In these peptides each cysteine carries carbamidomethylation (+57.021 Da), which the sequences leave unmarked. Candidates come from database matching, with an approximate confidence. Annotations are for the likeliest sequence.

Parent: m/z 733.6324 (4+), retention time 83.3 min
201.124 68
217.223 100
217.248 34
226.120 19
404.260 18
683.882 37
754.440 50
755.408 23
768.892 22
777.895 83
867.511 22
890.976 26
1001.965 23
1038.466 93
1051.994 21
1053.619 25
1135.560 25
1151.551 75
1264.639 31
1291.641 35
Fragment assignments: 404.260 = y3 +TKR, 754.440 = y6 +NHV, 867.511 = y7 +L, 1053.619 = y9 +SV, 777.895 = y13²⁺, 890.976 = y15²⁺ +LI, 201.124 = b2 +SL, 1038.466 = b9, 1151.551 = b10 +I, 1264.639 = b11 +L, 768.892 = y13-H2O²⁺
Match: SLVEEEHDVILIEENESVLNHVTKR
Estimated confidence: strong
Monoisotopic mass: 2930.4985 Da
Error: +0.7 ppm
Explained intensity: 62%
Backbone bonds with an ion: 9 of 24
Observed mass: 2930.500 Da

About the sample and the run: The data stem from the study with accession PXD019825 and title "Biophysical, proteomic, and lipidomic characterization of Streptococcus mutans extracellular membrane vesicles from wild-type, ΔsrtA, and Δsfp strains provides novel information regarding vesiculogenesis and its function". organism=Streptococcus mutans serotype C. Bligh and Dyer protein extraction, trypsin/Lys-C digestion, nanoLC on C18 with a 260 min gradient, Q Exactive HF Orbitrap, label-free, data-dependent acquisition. The sample: material: cytoplasmic membrane; medium: Terleckyj defined medium; genotype: srtA deletion. The proteins had been digested by trypsin. MS used: Q Exactive HF.